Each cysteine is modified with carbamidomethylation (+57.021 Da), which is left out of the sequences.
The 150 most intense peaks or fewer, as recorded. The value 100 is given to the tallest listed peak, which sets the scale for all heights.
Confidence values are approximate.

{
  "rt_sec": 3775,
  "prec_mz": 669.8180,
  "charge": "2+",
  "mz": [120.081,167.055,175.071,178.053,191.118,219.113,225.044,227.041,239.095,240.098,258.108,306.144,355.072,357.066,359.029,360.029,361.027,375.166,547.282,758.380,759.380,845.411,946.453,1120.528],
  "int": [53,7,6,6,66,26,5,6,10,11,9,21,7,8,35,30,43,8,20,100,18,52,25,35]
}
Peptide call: AFSSTSPNPTSSR
Probability correct: 99%
Other candidates: none
Mods: none
Chemical formula: C55H87N17O22
Monoisotopic mass: 1337.6212 Da
Protein match: Geranylgeranyl transferase type-2 subunit alpha (CELE_M57.2, Q9TYY0)
Protein positions: 307-319
Taxon: Caenorhabditis elegans
Stretches of unproven order: A1-F2, P7-N8, P9-R13
Peak labels: 120.081 -> immonium F, 175.071 -> internal SS, 191.118 -> a2, 219.113 -> b2, 306.144 -> b3, 375.166 -> b4-18, 547.282 -> y5, 758.380 -> y7, 759.380 -> y7+i, 845.411 -> y8, 946.453 -> y9, 1120.528 -> y11

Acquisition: The origin of the sample is Caenorhabditis elegans. For digestion, trypsin was used. Precursors were fragmented using HCD; instrument: Q Exactive HF.